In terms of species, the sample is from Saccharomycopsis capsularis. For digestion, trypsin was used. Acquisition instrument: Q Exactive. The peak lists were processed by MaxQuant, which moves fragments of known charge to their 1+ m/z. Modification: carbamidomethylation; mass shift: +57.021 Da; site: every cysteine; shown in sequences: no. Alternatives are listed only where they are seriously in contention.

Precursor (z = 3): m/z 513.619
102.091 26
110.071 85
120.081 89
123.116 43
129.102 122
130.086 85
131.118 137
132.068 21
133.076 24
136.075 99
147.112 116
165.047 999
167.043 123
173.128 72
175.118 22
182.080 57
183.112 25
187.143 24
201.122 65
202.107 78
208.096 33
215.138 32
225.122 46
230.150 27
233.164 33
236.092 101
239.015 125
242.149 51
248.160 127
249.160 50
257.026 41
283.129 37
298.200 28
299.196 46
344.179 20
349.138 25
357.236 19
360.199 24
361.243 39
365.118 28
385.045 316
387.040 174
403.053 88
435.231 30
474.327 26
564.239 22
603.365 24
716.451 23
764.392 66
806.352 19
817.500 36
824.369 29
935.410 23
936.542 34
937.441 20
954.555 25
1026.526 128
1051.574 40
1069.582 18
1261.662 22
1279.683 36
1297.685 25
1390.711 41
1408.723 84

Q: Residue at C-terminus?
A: K, lysine.

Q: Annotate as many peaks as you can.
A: 110.071 (Imm-H) | 129.102 (y1-H2O) | 130.086 (y1-NH3) | 147.112 (y1) | 225.122 (b2-NH3) | 230.150 (y2-H2O) | 242.149 (b2) | 248.160 (y2) | 344.179 (int(TIE)) | 361.243 (y3) | 474.327 (y4) | 603.365 (y5) | 716.451 (y6) | 817.500 (y7) | 936.542 (y8-H2O) | 954.555 (y8) | 1051.574 (y9-H2O) | 1069.582 (y9) | 1279.683 (y11-H2O) | 1297.685 (y11) | 1408.723 (y12-NH3)

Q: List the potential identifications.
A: LQEVDHTIELLTK (99%)